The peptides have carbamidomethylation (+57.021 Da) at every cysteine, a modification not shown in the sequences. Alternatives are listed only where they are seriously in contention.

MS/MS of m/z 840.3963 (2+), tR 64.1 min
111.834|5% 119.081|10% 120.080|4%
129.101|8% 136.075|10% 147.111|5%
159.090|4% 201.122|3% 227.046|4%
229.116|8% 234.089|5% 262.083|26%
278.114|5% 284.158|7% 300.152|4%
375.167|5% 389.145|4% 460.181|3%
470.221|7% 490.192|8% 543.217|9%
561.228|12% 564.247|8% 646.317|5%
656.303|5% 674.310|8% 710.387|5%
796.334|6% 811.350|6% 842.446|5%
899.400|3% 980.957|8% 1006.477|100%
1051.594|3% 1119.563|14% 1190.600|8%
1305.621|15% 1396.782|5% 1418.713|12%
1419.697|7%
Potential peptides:
  TCIDALPLTMNSSEK, probability 90%
PTMs: only the fixed ones
Chemical formula: C69H118N18O26S2
Calculated mass: 1678.7906 Da
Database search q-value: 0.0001
Source protein: Metalloreductase STEAP4 (STEAP4, Q687X5)
Position in protein: 4-18
Protein's organism: Homo sapiens
Measured neutral mass: 1678.778 Da
Residues whose order the peaks leave open: T1-C2, P7-E14
Peaks accounted for:
147.111 → y1
1006.477 → y9
1119.563 → y10
1190.600 → y11
1305.621 → y12
1418.713 → y13
262.083 → b2
375.167 → b3
490.192 → b4
561.228 → b5
674.310 → b6
129.101 → y1-H2O
543.217 → b5-H2O
656.303 → b6-H2O
234.089 → a2
646.317 → a6
201.122 → int. ID-CO
229.116 → int. ID
300.152 → int. IDA
389.145 → int. CID
460.181 → int. CIDA

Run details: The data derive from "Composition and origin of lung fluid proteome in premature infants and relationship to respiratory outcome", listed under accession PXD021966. Sample source (organism): Homo sapiens. The sample: material: tracheal aspirate; clinical group: intubated premature infant with lung injury. The protease used was trypsin. Spectra were recorded on Q Exactive using HCD fragmentation.